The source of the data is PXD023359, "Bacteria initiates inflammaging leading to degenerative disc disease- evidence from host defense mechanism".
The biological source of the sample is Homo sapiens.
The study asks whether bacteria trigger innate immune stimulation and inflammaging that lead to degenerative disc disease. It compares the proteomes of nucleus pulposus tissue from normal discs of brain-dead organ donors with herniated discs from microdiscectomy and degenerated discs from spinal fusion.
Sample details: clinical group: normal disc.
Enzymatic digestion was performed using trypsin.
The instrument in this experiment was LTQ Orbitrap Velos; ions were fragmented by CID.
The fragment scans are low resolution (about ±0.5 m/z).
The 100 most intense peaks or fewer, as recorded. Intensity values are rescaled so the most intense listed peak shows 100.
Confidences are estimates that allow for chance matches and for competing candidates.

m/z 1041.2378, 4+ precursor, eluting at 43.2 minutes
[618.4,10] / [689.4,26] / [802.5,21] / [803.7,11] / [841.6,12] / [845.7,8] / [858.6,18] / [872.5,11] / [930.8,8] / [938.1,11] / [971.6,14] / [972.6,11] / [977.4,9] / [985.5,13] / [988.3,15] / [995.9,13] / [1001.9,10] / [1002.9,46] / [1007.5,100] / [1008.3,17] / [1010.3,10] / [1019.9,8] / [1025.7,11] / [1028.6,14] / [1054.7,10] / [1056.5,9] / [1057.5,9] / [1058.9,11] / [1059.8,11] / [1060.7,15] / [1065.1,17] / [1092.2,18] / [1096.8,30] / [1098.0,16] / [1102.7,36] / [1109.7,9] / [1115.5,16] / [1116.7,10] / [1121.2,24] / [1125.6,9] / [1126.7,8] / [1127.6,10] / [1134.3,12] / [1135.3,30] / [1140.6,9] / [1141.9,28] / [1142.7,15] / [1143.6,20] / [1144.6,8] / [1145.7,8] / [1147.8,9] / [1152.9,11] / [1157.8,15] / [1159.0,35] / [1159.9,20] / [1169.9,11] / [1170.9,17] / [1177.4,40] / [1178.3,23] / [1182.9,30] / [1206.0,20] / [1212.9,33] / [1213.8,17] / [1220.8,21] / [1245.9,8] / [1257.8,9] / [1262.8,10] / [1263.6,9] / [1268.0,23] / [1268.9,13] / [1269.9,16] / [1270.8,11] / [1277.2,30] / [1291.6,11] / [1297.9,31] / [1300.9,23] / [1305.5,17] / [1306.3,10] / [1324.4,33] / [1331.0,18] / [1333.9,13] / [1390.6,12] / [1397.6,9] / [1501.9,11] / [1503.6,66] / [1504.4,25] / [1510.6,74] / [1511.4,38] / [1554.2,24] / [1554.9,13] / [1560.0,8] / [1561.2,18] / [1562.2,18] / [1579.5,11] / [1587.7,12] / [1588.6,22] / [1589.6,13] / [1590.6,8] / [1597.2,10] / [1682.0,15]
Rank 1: AC[Propionamide]LQNSAIIATPEQLQAAYEDGFHQC[Carbamidomethyl]DAGWLADQTVR
ID confidence: moderate, 65%
Ion assignments:
y5	618.4
y6	689.4
y7	802.5
y7 iso1	803.7
b8	872.5
b9	985.5
y8 or y17(2+)	988.3
y26(3+)	1002.9
b10	1056.5
y30(3+)	1135.3
y31(3+)	1159.0
y26(2+)	1503.6
b29(2+)	1587.7